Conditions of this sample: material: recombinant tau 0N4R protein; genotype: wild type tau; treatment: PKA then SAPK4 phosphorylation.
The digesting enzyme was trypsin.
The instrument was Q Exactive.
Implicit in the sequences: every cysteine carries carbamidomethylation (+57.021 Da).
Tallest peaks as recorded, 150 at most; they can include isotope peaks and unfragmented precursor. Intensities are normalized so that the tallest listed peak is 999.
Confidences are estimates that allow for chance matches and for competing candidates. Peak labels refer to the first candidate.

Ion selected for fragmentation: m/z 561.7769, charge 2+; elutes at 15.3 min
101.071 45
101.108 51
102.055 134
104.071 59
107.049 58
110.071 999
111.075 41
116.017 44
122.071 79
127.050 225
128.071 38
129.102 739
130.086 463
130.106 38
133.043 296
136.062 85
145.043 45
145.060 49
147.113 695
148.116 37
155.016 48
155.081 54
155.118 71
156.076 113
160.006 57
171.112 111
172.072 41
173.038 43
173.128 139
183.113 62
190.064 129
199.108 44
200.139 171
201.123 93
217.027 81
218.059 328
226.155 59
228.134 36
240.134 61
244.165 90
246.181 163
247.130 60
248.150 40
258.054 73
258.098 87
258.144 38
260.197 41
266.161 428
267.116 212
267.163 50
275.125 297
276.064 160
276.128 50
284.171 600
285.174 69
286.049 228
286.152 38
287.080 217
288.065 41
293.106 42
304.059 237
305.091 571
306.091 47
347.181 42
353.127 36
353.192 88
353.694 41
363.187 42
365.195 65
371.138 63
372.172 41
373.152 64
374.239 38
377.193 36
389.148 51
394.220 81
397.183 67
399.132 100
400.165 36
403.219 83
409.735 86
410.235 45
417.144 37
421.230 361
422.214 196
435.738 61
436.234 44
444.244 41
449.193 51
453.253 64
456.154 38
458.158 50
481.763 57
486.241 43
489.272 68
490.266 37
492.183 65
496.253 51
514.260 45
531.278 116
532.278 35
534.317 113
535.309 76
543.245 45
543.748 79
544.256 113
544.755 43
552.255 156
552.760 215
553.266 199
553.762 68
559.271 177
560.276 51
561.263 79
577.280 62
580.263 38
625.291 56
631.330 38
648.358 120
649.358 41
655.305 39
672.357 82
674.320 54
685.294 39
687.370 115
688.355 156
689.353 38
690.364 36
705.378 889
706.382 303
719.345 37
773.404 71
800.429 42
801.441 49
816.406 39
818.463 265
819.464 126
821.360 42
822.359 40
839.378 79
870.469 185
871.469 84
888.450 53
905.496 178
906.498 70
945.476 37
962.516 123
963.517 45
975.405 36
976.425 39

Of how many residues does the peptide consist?
Peptide length = 10 residues.

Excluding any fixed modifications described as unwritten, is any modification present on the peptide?
Nope.

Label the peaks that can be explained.
147.113: y1; 284.171: y2; 421.230: y3; 534.317: y4; 648.358: y5; 705.378: y6; 353.192: y6^2; 818.463: y7; 409.735: y7^2; 905.496: y8; 453.253: y8^2; 962.516: y9; 481.763: y9^2; 218.059: b2; 305.091: b3; 839.378: b8; 129.102: y1-H2O; 130.086: y1-NH3; 266.161: y2-H2O; 403.219: y3-H2O; 631.330: y5-NH3; 688.355: y6-NH3; 801.441: y7-NH3; 444.244: y8-H2O^2; 287.080: b3-H2O; 400.165: b4-H2O; 685.294: b7-NH3; 133.043: a1; 190.064: a2; 127.050: int(GS-H2O); 145.060: int(GS); 171.112: int(LG); 172.072: int(GN); 173.128: int(SL-CO); 183.113: int(SL-H2O); 200.139: int(NI-CO); 201.123: int(SL); 228.134: int(NI); 240.134: int(GSL-H2O); 247.130: int(HH-CO); 258.144: int(GSL); 275.125: int(HH); 365.195: int(NIH); 422.214: int(GNIH); 101.108: K immonium; 110.071: H immonium; 111.075: H immonium 13C; 130.106: y1-H2O 13C; 148.116: y1 13C; 267.163: y2-H2O 13C; 276.128: int(HH) 13C; 285.174: y2 13C; 306.091: b3 13C; 353.694: y6^2 13C; 410.235: y7^2 13C; 649.358: y5 13C; 689.353: y6-NH3 13C; 706.382: y6 13C; 819.464: y7 13C; 906.498: y8 13C; 963.517: y9 13C

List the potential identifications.
CGSLGNIHHK
Assignment confidence: almost certain, 99%